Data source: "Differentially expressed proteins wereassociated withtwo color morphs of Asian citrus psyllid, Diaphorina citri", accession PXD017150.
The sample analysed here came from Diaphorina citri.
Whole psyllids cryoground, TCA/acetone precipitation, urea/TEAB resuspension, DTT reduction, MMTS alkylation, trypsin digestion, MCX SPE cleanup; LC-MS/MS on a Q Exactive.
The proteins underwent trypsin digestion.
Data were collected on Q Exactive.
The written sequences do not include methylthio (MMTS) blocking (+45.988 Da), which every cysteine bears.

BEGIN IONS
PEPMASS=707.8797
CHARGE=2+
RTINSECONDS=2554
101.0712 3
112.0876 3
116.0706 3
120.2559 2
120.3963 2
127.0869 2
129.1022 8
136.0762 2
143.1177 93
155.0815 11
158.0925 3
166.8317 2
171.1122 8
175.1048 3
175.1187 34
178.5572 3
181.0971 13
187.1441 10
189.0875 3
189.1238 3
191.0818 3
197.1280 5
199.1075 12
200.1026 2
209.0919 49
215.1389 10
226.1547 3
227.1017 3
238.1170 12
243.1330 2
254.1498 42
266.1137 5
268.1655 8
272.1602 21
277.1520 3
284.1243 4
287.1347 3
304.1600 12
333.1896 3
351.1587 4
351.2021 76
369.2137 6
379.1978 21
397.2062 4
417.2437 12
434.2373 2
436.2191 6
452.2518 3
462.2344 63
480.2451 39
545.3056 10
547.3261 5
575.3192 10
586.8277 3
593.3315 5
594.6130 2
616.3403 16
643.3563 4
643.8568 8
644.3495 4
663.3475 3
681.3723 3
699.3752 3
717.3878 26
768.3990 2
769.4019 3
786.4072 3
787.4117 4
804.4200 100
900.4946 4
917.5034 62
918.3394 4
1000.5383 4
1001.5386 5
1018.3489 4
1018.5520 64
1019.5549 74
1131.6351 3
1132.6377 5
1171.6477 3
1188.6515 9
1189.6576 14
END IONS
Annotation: Q immonium (101.0712); R-NH3 immonium (112.0876); internal-PG-CO (127.0869); internal-GL-CO (143.1177); internal-PG (155.0815); y1-NH3+ (158.0925); internal-GL (171.1122); y1+ (175.1187); internal-LT-CO (187.1441); internal-ST (189.0875); internal-LT-H2O (197.1280); a2+ (199.1075); internal-AQ (200.1026); b2-H2O+ (209.0919); internal-LT (215.1389); b2+ (227.1017); internal-LE (243.1330); internal-GLT-H2O (254.1498); b3-H2O+ (266.1137); internal-PGL (268.1655); internal-GLT (272.1602); b3+ (284.1243); y2-NH3+ (287.1347); y2+ (304.1600); a4+ (369.2137); b4-H2O+ (379.1978); b4+ (397.2062); y3+ (417.2437); b5-H2O+ (480.2451); y4+ (545.3056); b6-H2O+ (593.3315); y5+ (616.3403); y12++ (643.3563); parent-NH3++ (699.3752); y6+ (717.3878); y7-H2O+ (786.4072); y7+ (804.4200); y8+ (917.5034); y9-H2O+ (1000.5383); y9-NH3+ (1001.5386); y9+ (1018.5520); y9+ iso1 (1019.5549); y10+ (1131.6351); y10+ iso1 (1132.6377); y11-NH3+ (1171.6477); y11+ (1188.6515)
Interpretation: EPGLTLSTAQLER
Conf.: secure
Modified residues: none; Molecular formula: C60H103N17O22; Theoretical neutral mass: 1413.7464 Da; Mass error: -1.1 ppm; Bonds covered: 12 of 12; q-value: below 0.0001; Observed mass: 1413.745 Da; Stretches of unproven order: none